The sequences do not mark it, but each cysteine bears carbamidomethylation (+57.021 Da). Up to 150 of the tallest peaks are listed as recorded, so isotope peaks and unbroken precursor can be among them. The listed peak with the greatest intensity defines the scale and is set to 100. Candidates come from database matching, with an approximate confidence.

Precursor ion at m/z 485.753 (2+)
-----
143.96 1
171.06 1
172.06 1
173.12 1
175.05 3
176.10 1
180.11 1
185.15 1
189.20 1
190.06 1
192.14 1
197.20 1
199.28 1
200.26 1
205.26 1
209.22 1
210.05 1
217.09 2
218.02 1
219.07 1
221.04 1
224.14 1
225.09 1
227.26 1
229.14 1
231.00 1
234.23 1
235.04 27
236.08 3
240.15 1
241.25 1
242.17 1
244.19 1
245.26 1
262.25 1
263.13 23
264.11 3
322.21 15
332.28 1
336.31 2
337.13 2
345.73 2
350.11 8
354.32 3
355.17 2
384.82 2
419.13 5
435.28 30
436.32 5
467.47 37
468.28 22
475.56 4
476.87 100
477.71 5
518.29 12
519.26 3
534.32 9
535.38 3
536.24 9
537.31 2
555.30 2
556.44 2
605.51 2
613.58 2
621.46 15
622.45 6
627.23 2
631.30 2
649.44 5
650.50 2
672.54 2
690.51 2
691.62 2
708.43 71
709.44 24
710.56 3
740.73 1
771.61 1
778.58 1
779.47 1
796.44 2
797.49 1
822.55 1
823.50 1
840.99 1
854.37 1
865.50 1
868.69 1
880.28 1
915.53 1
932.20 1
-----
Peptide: DFSSVIFR
Confidence: confident, 99%
Formula: C45H67N11O13
Bond coverage: 6 of 7
Observed mass: 969.491 Da
Annotation:
m/z 175.05: y_1+
m/z 322.21: y_2+
m/z 435.28: y_3+
m/z 534.32: y_4+
m/z 621.46: y_5+
m/z 708.43: y_6+
m/z 263.13: b_2+
m/z 350.11: b_3+
m/z 536.24: b_5+
m/z 649.44: b_6+
m/z 419.13: b_4-H2O+
m/z 518.29: b_5-H2O+
m/z 235.04: a_2+
m/z 476.87: precursor-H2O++
m/z 436.32: y_3+ M+1
m/z 535.38: y_4+ M+1
m/z 537.31: b_5+ M+1
m/z 622.45: y_5+ M+1
m/z 650.50: b_6+ M+1
m/z 709.44: y_6+ M+1

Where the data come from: The biological material was derived from Populus tremula x Populus alba. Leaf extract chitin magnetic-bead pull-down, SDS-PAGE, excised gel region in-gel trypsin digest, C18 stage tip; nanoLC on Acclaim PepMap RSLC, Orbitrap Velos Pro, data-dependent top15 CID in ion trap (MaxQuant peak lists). Enzymatic digestion was performed using trypsin. Instrument of acquisition: LTQ Orbitrap Velos. Expect fragment mass errors of up to 0.5 m/z.